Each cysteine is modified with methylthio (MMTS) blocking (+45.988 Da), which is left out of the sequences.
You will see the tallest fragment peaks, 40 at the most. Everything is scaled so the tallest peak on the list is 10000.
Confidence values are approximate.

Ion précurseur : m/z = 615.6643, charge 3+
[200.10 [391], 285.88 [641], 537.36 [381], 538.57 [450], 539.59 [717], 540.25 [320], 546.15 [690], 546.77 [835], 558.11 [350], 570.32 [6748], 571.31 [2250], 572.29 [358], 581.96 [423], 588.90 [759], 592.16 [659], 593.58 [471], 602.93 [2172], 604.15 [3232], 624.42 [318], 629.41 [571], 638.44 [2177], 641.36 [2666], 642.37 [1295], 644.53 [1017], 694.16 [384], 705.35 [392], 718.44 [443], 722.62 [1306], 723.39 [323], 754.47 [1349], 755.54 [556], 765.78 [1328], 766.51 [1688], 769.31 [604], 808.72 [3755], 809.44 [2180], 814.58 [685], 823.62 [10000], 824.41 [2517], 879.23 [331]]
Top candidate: AQDSGVFKEELAPVQVK (0.99)
Mods: none
Calculated mass: 1843.9680 Da
Mass error: +1.7 ppm
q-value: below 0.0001
Protein: 3-ketoacyl-CoA thiolase, mitochondrial (BEMITA_LOCUS1918, A0A9P0A1J3)
Organism: Bemisia tabaci
Stretches of unproven order: A1-Q2, K8-E10, P13-K17
Ions assigned: {"200.10": "b2", "285.88": "y5++", "540.25": "b6-H2O", "546.15": "b10++", "558.11": "b6", "570.32": "y5", "571.31": "y5 iso1", "602.93": "b11++", "624.42": "y6-NH3", "638.44": "b12++", "641.36": "y6", "642.37": "y6 iso1", "644.53": "y11++", "694.16": "y12++", "705.35": "b7", "722.62": "y13++", "754.47": "y7", "755.54": "y7 iso1", "765.78": "y14++", "823.62": "y15++"}

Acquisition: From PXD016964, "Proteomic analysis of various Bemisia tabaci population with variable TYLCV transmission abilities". Material from Bemisia tabaci was analysed. Proteolysis was carried out with trypsin. MS instrument: LTQ Orbitrap Velos. Fragments were measured at unit resolution, so match them within 0.5 m/z.